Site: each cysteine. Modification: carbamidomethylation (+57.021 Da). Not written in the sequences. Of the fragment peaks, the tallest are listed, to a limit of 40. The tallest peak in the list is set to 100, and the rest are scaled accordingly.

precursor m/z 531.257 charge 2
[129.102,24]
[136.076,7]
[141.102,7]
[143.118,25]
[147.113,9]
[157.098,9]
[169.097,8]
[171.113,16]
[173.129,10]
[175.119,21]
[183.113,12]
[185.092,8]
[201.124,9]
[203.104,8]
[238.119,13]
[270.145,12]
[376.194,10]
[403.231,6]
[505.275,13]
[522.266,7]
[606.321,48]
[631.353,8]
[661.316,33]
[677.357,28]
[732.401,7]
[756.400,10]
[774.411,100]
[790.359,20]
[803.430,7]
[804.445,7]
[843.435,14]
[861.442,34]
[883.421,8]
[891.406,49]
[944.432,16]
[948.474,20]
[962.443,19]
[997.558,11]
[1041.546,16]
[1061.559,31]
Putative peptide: VATEEEVER
Chance of being right: 99%
Elemental formula: C43H72N12O19
Monoisotopic mass: 1060.5037 Da
Bonds covered: 6 of 8
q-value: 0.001
Source protein: PSP1 C-terminal domain-containing protein (Tb11.01.6380, Q381W0)
Species: Trypanosoma brucei
Assignments: 143.118: a2 | 171.113: b2 | 175.119: y1 | 403.231: y3 | 661.316: y5 | 790.359: y6 | 891.406: y7 | 944.432: y8-H2O | 962.443: y8

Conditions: The specimen is from Trypanosoma brucei. Recorded for this sample: material: cells; time: bloodstream form. Digestion of the proteins employed trypsin. Instrument = Q Exactive. Charge deconvolution was applied to those fragments whose charge was readable.